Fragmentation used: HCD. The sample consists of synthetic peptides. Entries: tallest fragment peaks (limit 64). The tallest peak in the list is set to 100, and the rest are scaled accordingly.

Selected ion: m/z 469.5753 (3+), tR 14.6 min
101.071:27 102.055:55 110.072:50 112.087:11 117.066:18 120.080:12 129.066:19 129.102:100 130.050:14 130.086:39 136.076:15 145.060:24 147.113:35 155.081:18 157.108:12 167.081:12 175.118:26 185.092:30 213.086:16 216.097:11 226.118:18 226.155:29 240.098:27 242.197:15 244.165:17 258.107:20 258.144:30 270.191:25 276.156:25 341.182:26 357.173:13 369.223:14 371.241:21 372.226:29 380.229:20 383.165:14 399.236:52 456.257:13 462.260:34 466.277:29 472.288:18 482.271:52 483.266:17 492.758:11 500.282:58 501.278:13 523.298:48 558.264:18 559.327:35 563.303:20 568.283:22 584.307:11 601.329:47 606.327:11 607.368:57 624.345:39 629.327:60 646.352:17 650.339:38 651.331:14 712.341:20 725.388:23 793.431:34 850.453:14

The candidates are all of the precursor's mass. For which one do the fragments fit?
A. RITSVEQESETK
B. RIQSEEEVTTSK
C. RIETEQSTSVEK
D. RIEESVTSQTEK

Best fit: C
The number of matched b and y ions is 3 for A, 2 for B, 9 for C and 4 for D.

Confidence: very strong
Ions assigned:
| m/z | ion |
|---|---|
| 101.07 | Q immonium |
| 102.06 | E immonium |
| 112.09 | R-17 immonium |
| 129.10 | y1-18 |
| 130.09 | y1-17 |
| 147.11 | y1 |
| 242.20 | a2 |
| 258.14 | y2-18 |
| 270.19 | b2 |
| 276.16 | y2 |
| 371.24 | a3 |
| 399.24 | b3 |
| 462.26 | y4 |
| 472.29 | a4 |
| 482.27 | b4-18 |
| 500.28 | b4 |
| 563.30 | y5 |
| 601.33 | a5 |
| 629.33 | b5 |
| 650.34 | y6 |